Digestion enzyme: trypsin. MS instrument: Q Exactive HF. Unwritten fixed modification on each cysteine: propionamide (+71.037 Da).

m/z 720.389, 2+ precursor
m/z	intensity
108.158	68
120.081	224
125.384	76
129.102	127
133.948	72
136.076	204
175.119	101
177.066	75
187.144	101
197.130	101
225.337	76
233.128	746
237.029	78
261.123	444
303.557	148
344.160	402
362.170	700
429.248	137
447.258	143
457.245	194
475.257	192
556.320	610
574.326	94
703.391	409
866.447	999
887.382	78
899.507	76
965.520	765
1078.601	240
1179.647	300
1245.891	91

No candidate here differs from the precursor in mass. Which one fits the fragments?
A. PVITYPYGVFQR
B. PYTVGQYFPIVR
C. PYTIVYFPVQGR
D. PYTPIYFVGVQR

C, sequence PYTIVYFPVQGR. Matched b and y ion counts: 4 for A, 5 for B, 11 for C and 5 for D.

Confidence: very strong
Explained peaks: 175.119 = y1+ | 556.320 = y5+ | 703.391 = y6+ | 866.447 = y7+ | 965.520 = y8+ | 1078.601 = y9+ | 1179.647 = y10+ | 261.123 = b2+ | 362.170 = b3+ | 475.257 = b4+ | 574.326 = b5+ | 344.160 = b3-H2O+ | 457.245 = b4-H2O+ | 233.128 = a2+ | 447.258 = a4+ | 197.130 = internal-PV | 120.081 = imm(F) | 136.076 = imm(Y)